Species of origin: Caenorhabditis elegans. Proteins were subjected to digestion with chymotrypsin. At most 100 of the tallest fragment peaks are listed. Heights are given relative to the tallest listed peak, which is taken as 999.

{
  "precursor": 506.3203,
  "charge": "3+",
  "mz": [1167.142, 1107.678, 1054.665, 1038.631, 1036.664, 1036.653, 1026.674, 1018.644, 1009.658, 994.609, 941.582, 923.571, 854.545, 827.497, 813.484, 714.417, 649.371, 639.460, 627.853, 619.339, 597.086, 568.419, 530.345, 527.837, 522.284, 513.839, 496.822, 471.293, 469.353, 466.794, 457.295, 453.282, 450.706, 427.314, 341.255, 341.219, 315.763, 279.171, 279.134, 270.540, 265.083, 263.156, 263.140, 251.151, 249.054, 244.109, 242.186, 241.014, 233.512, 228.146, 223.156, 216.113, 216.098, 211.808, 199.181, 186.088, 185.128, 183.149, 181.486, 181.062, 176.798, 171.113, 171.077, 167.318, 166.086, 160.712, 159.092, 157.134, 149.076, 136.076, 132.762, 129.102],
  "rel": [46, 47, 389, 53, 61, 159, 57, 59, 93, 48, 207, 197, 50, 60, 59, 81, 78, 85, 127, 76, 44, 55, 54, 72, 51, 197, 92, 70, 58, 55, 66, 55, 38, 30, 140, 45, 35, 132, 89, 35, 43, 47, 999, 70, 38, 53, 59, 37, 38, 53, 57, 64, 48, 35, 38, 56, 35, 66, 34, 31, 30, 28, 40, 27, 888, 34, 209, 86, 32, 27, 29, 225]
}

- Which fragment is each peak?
  166.086 → y1 +F
279.171 → y2 +L
242.186 → b2 +KI
341.255 → b3 +V
469.353 → b4 +K
568.419 → b5 +V
639.460 → b6 +A
854.545 → b8 +NT
941.582 → b9 +S
471.293 → b9++
1054.665 → b10 +L
527.837 → b10++
923.571 → b9-H2O
1036.653 → b10-H2O
1026.674 → a10

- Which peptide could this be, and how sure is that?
  KIVKVANTSLIALF
Confidence in the match: 0.99

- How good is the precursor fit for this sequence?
  The error is +0.1 ppm relative to the theoretical m/z of 506.3202.

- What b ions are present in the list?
  b2, b3, b4, b5, b6, b8, b9 and b10.